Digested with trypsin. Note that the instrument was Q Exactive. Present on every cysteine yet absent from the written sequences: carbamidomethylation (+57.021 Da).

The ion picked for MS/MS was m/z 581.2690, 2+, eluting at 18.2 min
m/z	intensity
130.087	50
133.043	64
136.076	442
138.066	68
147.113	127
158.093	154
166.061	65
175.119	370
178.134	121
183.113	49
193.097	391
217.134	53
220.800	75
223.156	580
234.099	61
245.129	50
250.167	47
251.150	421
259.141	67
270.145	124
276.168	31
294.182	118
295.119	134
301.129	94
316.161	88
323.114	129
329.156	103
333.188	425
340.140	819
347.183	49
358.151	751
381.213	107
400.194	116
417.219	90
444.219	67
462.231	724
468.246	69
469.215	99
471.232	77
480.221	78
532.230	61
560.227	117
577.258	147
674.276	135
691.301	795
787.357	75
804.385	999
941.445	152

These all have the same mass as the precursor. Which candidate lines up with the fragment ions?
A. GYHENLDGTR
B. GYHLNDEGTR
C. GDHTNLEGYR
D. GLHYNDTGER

GYHLNDEGTR, option B. The number of matched b and y ions is 7 for A, 10 for B, 1 for C and 5 for D.

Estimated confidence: almost certain, 99%
Fragment matches: y1 at 175.119, y2 at 276.168, y3 at 333.188, y4 at 462.231, y5 at 577.258, y6 at 691.301, y7 at 804.385, y8 at 941.445, b3 at 358.151, b4 at 471.232, y1-17 at 158.093, y2-17 at 259.141, y3-17 at 316.161, y4-18 at 444.219, y5-17 at 560.227, y6-17 at 674.276, y7-17 at 787.357, b3-18 at 340.140, a2 at 193.097, HL-28 internal at 223.156, HL internal at 251.150, YH internal at 301.129, HLND internal at 480.221, Y immonium at 136.076